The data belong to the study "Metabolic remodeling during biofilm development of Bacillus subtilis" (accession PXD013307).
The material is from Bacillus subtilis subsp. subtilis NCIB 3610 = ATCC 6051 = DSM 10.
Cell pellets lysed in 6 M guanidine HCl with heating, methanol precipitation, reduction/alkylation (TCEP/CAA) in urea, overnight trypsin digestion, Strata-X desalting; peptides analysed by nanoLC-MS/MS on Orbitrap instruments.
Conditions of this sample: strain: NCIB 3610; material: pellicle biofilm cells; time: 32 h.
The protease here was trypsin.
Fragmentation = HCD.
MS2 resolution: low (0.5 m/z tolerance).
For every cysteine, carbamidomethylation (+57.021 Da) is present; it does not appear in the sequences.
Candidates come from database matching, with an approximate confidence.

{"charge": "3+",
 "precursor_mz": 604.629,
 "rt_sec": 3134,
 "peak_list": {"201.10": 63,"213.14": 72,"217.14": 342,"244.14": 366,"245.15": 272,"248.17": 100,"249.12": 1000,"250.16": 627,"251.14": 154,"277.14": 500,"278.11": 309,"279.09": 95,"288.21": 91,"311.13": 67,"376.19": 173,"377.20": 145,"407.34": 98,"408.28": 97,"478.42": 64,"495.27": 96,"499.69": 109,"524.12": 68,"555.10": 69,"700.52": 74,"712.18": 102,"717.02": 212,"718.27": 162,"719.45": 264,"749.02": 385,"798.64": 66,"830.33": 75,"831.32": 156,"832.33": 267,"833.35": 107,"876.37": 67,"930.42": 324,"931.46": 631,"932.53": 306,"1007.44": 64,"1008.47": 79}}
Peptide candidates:
1) TDVPFMTHM(ox)LDLFTK: 55%
2) TDVPFM(ox)THMLDLFTK: 35%
Protein: Imidazoleglycerol-phosphate dehydratase (hisB, O34683)
Species: Bacillus subtilis
Peak labels, taking the likeliest candidate:
m/z 749.02: y(12)++
m/z 217.14: b(2)
m/z 719.45: y(6)-NH3
m/z 718.27: y(6)-H2O
m/z 499.69: y(12)+++
m/z 248.17: y(2)
m/z 288.21: a(3)
m/z 798.64: y(13)++